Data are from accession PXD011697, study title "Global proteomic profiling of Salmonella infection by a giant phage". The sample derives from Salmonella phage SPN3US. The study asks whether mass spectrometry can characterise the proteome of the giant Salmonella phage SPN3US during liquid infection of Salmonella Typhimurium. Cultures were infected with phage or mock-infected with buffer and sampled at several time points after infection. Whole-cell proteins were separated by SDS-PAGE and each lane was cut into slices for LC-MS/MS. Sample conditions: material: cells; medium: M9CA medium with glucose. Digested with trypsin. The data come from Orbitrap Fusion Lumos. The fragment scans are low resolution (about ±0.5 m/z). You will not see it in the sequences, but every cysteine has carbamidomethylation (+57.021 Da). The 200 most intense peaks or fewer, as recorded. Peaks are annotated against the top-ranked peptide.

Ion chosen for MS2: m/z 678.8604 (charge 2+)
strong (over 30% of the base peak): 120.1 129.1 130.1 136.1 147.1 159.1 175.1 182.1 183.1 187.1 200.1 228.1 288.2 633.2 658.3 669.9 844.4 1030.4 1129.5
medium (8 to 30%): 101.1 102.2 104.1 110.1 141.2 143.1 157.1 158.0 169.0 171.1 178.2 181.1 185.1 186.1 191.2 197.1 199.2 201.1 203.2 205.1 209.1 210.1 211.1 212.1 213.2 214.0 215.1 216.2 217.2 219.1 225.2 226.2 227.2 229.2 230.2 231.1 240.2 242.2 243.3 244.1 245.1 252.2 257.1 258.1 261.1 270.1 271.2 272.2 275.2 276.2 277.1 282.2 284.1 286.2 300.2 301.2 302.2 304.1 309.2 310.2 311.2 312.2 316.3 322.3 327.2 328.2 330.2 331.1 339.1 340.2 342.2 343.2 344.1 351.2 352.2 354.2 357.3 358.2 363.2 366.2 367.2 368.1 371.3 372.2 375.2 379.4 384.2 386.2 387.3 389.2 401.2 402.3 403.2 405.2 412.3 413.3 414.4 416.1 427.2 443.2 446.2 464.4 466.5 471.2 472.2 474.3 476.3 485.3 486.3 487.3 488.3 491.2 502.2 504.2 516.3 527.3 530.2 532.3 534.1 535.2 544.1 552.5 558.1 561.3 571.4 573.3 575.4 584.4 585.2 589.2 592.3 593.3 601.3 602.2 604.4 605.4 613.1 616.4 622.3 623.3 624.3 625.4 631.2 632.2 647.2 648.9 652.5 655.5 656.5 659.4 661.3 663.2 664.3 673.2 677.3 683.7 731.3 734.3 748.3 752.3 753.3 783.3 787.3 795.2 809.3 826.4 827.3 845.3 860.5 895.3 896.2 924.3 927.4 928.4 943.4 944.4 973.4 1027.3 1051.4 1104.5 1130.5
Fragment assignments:
  175.1 y1
  200.1 a2
  210.1 b2-H2O
  228.1 b2
  288.2 y2
  327.2 b3
  366.2 b4-H2O
  367.2 b4-NH3
  384.2 b4
  403.2 y3
  502.2 y4
  601.3 y5
  602.2 y5 iso1
  658.3 y6
  659.4 y6 iso1
  669.9 p-H2O^2
  787.3 y7
  844.4 y8
  845.3 y8 iso1
  973.4 y9
  1030.4 y10
  1129.5 y11
  1130.5 y11 iso1
Candidate peptides:
* QVVGEGEGVVDLR, probability 99%
Mods: none | Chemical formula: C57H97N17O21 | Monoisotopic mass: 1355.7045 Da | Matched intensity: 23% | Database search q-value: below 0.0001 | Protein match: Uncharacterized protein (SPN3US_0098, G5DEJ1) | Taxon: Salmonella phage | Neutral mass: 1355.706 Da | Order not shown by the fragments: Q1-V2